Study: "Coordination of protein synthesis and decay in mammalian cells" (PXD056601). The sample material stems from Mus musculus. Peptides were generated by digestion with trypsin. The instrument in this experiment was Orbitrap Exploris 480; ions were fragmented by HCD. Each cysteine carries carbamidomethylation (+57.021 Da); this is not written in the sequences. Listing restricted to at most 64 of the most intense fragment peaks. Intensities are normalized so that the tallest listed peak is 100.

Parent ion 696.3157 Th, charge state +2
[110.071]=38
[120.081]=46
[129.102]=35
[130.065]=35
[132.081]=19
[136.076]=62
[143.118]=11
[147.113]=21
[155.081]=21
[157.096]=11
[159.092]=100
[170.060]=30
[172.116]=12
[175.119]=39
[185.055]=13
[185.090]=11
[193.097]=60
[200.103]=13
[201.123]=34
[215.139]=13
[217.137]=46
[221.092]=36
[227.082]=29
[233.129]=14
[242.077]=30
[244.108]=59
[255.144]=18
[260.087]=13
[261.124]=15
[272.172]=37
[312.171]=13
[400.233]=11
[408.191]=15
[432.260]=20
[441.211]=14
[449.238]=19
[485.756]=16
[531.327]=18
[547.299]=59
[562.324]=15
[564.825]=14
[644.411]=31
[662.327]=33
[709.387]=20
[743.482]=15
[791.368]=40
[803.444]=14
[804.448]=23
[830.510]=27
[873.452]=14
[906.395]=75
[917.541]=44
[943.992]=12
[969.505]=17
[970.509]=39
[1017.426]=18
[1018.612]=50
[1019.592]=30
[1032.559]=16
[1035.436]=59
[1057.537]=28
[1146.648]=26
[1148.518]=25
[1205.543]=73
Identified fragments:
- 120.081: F immonium
- 159.092: W immonium
- 175.119: y(1)+
- 244.108: b(2)+
- 255.144: y(2)-NH3+
- 272.172: y(2)+
- 400.233: y(3)+
- 547.299: y(4)+
- 662.327: y(5)+
- 791.368: y(6)+
- 906.395: y(7)+
- 1017.426: y(8)-H2O+
- 1035.436: y(8)+
- 1148.518: y(9)+
- 1205.543: y(10)+
Proposed sequence: WGLEDEDFQPR (prob. 99%)
Chemical formula: C62H86N16O21; Cleavages seen: 10 of 10; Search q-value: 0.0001; Protein: Endoplasmic reticulum protein SC65 (P3h4, Q8K2B0); Species: Mus musculus; Order not shown by the fragments: none
Apparently also in the isolation window: GYISPYFINTSK, 2+, precursor 695.35. Ions: y(1)+ 147.113, b(2)+ 221.092, y(4)+ 449.238, y(5)+ 562.324, y(6)+ 709.387, y(8)+ 969.505